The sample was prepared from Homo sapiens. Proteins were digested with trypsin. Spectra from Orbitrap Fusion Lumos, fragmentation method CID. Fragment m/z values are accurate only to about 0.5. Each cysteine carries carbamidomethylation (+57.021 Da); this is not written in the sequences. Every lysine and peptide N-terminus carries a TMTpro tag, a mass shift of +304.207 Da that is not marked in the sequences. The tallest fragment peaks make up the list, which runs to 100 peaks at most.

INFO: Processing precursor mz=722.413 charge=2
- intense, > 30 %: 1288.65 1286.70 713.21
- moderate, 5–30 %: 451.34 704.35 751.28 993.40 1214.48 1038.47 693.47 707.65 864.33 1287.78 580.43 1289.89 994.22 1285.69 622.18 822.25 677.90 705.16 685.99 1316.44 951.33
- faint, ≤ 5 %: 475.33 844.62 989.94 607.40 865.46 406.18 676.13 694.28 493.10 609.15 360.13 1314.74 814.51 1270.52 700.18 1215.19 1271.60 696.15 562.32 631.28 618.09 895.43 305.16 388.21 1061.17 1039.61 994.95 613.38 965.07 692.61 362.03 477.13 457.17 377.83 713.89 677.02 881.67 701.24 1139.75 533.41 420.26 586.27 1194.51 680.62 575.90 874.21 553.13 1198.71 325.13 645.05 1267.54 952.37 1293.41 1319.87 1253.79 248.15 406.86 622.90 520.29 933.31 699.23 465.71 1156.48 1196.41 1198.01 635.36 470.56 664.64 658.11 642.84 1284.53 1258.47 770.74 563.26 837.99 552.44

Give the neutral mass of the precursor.
Applying (m/z − 1.00728) × 2 yields 1442.811 Da.

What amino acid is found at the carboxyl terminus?
It is lysine (K).

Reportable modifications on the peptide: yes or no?
Modifications to report: none.

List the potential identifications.
1) TSEEIEK (prob. 0.99)

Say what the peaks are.
b1	406.18
y1	451.34
b2-H2O	475.33
b2	493.10
y2-H2O	562.32
y2	580.43
b3	622.18
y3	693.47
y3 isotope	694.28
prec-H2O^2+	713.21
b4	751.28
y4	822.25
b5	864.33
b5 isotope	865.46
y5	951.33
y5 isotope	952.37
b6	993.40
b6 isotope	994.22
y6	1038.47
y6 isotope	1039.61